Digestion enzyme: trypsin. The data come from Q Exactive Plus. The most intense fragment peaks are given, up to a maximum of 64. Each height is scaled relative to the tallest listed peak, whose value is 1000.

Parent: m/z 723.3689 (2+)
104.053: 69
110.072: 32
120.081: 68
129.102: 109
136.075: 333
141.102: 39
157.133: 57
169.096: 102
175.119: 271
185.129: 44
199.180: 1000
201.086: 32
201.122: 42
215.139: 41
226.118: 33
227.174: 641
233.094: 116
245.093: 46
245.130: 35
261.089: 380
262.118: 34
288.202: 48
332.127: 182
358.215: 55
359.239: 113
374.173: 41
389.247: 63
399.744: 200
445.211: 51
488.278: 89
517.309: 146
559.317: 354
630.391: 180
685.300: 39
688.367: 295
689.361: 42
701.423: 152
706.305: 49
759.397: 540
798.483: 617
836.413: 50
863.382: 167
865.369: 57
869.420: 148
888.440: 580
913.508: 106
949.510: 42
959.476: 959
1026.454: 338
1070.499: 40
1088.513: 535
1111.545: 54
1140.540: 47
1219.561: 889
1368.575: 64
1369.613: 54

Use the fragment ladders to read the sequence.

Precursor m/z = 723.3689, charge = 2+, neutral mass = 1444.723 Da.

With water plus a proton (19.018) as the starting point, the y ladder from the C-terminus reads:
y1 175.119: +156.101 = R
y2 288.202: +113.083 = L/I
y3 359.239: +71.037 = A
y4 488.278: +129.039 = E
y5 559.317: +71.039 = A
y6 688.367: +129.050 = E
y7 759.397: +71.030 = A
y8 888.440: +129.043 = E
y9 959.476: +71.036 = A
y10 1088.513: +129.037 = E
y11 1219.561: +131.048 = M
How far from the last y ion to MH+? 226.17 = tentatively L/I + L/I

b ions read from the N-terminal end; the starting point is a proton (1.007):
b2 227.174: +226.167 = tentatively L/I + L/I
b3 358.215: +131.041 = M

From these steps alone: [226.167 Da]MEAEAEAEALR. L is written for L/I.

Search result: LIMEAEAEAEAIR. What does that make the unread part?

226.167 = LI (calculated 226.168)
Whole peptide: calculated 1444.723 Da, measured 1444.723.

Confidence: 99%
Interpreted peaks: y1 175.119, y2 288.202, y3 359.239, y4 488.278, y5 559.317, y6 688.367, y7 759.397, y8 888.440, y9 959.476, y10 1088.513, y11 1219.561, b2 227.174, b3 358.215, y10-H2O 1070.499, a2 199.180, int AI-CO 157.133, int AI 185.129, int EA 201.086, int ME-CO 233.094, int IM 245.130, int ME 261.089, int MEA 332.127, int IME 374.173, int IMEA 445.211, Imm-M 104.053